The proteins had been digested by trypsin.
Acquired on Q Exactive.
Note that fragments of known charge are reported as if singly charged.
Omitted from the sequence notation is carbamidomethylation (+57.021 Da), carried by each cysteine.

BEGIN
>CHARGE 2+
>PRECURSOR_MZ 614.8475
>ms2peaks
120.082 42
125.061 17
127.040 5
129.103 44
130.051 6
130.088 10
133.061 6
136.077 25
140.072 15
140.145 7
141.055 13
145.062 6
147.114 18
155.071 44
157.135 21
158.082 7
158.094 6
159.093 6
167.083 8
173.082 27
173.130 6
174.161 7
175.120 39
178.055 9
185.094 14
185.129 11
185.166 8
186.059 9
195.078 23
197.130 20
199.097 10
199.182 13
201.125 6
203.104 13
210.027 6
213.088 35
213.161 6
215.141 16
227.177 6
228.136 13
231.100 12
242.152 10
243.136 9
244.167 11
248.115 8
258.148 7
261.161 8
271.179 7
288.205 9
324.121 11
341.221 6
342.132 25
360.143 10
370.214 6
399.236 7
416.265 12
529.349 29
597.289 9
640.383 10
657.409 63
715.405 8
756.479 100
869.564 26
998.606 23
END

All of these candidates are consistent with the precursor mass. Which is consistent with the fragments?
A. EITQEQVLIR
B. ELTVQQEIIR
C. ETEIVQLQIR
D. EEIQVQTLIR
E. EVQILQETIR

The answer is ETEIVQLQIR, option C.

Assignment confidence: confident, 99%
Fragment ions:
158.094	y1-NH3
175.120	y1
185.166	int. IV-CO
203.104	a2
213.088	b2-H2O
213.161	int. IV
215.141	int. EI-CO
228.136	int. VQ
231.100	b2
242.152	int. QL
243.136	int. EI
271.179	y2-NH3
288.205	y2
341.221	int. IVQ
342.132	b3-H2O
360.143	b3
370.214	int. QLQ
399.236	y3-NH3
416.265	y3
529.349	y4
640.383	y5-NH3
657.409	y5
756.479	y6
869.564	y7
998.606	y8